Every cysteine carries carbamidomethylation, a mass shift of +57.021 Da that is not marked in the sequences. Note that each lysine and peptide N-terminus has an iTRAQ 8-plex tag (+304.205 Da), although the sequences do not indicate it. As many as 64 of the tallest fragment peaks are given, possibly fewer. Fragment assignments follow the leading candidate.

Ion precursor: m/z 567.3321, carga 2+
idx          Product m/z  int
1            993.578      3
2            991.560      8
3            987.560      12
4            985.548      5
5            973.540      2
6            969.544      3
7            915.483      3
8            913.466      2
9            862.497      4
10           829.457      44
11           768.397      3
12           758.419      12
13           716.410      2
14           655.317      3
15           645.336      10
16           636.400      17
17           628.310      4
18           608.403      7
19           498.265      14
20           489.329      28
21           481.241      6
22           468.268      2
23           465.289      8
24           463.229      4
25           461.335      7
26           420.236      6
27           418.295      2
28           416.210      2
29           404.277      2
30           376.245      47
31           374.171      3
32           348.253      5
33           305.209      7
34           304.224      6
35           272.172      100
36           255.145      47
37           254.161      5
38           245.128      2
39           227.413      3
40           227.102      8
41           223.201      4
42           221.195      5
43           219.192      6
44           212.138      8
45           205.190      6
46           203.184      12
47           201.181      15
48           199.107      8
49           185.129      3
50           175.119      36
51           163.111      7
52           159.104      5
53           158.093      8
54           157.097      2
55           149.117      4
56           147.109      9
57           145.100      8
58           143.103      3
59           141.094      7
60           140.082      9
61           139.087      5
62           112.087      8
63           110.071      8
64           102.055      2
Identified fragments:
m/z 175.12: y1
m/z 272.17: y2
m/z 498.27: y4
m/z 645.34: y5
m/z 758.42: y6
m/z 376.25: b1
m/z 489.33: b2
m/z 636.40: b3
m/z 862.50: b5
m/z 158.09: y1-NH3
m/z 254.16: y2-H2O
m/z 255.15: y2-NH3
m/z 481.24: y4-NH3
m/z 628.31: y5-NH3
m/z 348.25: a1
m/z 461.34: a2
m/z 608.40: a3
m/z 199.11: int PE-CO
m/z 227.10: int PE
m/z 245.13: int FP
m/z 374.17: int FPE
m/z 102.06: imm E
m/z 112.09: imm R-NH3
Hits:
1. ALFPEPR (95%)
Chemical formula: C46[13C]7H84N13[15N]O13 | Calculated monoisotopic mass: 1132.6547 Da | Precursor error: -4.5 ppm | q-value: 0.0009 | Taxon: Capra hircus

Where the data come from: The biological source of the sample is Capra hircus. Recorded for this sample: strain: Anhui white goat; material: ovary; itraq mix: prepubertal and pubertal ovaries. The protease here was trypsin. Acquisition was done on Q Exactive HF.